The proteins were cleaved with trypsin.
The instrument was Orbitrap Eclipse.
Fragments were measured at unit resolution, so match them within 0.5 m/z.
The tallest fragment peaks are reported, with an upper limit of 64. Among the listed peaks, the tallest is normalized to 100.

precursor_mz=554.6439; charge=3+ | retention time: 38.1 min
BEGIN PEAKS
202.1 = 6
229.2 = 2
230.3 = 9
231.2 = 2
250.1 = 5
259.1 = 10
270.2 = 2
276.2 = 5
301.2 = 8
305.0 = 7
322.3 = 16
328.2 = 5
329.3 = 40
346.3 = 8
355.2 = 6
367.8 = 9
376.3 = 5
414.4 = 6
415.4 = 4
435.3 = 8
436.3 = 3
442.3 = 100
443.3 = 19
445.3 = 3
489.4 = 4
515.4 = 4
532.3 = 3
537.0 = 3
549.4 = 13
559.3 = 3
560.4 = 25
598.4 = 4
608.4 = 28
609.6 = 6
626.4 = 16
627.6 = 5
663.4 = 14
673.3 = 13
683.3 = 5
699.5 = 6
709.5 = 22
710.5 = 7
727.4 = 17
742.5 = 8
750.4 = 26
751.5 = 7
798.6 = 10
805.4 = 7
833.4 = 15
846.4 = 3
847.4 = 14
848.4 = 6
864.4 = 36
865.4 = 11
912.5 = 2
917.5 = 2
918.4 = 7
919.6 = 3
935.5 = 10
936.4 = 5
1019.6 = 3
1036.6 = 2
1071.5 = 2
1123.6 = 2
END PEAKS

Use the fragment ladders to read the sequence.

A precursor at m/z 554.6439 with charge 3+ means a neutral mass of 1660.910 Da.

y series from the C-terminal end, starting value H2O + H+ (19.018):
y2 322.3: +303.3 = tentatively F + R, or M(+15.99) + R, order unknown
y3 435.3: +113.0 = L/I
y4 549.4: +114.1 = N
y5 663.4: +114.0 = N
y6 750.4: +87.0 = S
y7 864.4: +114.0 = N
y8 935.5: +71.1 = A
y9 1036.6: +101.1 = T
y10 1123.6: +87.0 = S
From the last y ion to the whole peptide (MH+): 538.3 = an unresolved gap

We read the b series from the N-terminus, starting from a proton (1.007):
b1 329.3: +328.3 = V with the terminal +229.16
b2 442.3: +113.0 = L/I
b4 626.4: +184.1 = tentatively A + L/I, or P + S, order unknown
b5 727.4: +101.0 = T
b6 798.6: +71.2 = A
b7 912.5: +113.9 = N

The complement of y 1123.6 lies 97.0 from b 442.3: P

What the steps support is (tmt)-VLPSTANSNNL[303.3 Da]; they leave the rest open. Each L may be isoleucine.

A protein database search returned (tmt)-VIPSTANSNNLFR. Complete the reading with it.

303.3 = FR (calculated 303.170)
The whole peptide comes to 1660.910 Da, against 1660.910 measured.

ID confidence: 99%
Fragment ions: b2 (442.3), b1 (329.3), y7 (864.4), b4-H2O (608.4), y6 (750.4), b5-H2O (709.5), b2 isotope (443.3), b5 (727.4), b4 (626.4), y2 (322.3), y5 (663.4), y4 (549.4), y7 isotope (865.4), b6 (798.6), y8 (935.5), a1 (301.2), y3 (435.3), y8-NH3 (918.4), y6 isotope (751.5), b5-H2O isotope (710.5), b4-H2O isotope (609.6), a2 (414.4), a5 (699.5), y8 isotope (936.4), b4 isotope (627.6), a4 (598.4), y3 isotope (436.3), y8-NH3 isotope (919.6), y9 (1036.6), b7 (912.5), y10 (1123.6), y8-H2O (917.5)